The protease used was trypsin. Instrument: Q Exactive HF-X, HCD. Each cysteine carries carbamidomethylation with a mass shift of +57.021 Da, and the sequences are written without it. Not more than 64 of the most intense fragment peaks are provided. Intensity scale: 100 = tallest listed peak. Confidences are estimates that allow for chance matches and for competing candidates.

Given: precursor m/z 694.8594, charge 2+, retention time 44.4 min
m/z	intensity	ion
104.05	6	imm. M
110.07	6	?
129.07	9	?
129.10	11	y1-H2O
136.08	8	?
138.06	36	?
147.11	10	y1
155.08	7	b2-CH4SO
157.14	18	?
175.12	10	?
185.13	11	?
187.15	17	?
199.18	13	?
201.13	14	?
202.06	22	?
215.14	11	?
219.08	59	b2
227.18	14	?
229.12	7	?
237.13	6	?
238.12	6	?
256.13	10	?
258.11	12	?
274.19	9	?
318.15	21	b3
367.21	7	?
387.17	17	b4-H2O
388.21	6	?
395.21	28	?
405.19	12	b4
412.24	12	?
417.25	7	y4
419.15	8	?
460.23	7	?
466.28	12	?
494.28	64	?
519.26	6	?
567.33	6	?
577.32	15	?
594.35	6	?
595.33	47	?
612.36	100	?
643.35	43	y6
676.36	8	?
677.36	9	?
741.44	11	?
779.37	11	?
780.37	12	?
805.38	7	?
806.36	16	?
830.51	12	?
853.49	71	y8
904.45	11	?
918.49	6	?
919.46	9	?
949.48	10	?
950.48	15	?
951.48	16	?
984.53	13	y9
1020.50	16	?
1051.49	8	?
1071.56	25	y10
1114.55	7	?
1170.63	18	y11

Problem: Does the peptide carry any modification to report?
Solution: Yes, this peptide carries oxidation on M2.

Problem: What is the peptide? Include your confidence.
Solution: AM[+15.9949]VSMPLPEGNVK (prob. 99%)

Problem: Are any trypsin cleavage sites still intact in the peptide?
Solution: Zero.

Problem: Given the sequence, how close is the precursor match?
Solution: With a calculated m/z of 694.8493, the error comes to +14.6 ppm.

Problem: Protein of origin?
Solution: UDP-N-acetylglucosamine 1-carboxyvinyltransferase (murAB, A0A1D2LBL5, Brochothrix thermosphacta), residues 80 to 92.

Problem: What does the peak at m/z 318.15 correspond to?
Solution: m/z 318.15 is assigned as b3, that is, the first 3 residues (AMV), charge 1+.